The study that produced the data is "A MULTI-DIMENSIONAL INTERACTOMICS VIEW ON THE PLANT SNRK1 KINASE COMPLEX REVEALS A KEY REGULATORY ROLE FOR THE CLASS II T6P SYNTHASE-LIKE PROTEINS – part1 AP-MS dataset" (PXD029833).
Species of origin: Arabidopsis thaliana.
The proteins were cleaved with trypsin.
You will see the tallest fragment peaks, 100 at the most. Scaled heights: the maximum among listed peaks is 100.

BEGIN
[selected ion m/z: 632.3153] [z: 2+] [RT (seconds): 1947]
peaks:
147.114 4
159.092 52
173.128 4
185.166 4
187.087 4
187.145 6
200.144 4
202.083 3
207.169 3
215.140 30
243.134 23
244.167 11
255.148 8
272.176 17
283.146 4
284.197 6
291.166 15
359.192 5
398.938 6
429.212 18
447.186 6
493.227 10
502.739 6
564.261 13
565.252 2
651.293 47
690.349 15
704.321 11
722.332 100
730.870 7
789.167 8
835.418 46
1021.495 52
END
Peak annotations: 147.114 = y(1), 291.166 = y(3), 493.227 = y(5), 564.261 = y(6), 651.293 = y(7), 722.332 = y(8), 835.418 = y(9), 1021.495 = y(10), 243.134 = b(2), 429.212 = b(3), 704.321 = y(8)-18, 502.739 = y(10)-17^2, 215.140 = a(2), 159.092 = immonium W
Interpretation: LEWLASASDGSK
Confidence in the match: 99%
Mods: none
Monoisotopic mass: 1262.6143 Da
Precursor error: +1.4 ppm
Matched intensity: 78%
Bonds covered: 8 of 11
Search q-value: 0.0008
Observed mass: 1262.616 Da
Termini: one end was not made by the enzyme
Order not fixed by the main ion series: L1-E2, S8-D9, G10-S11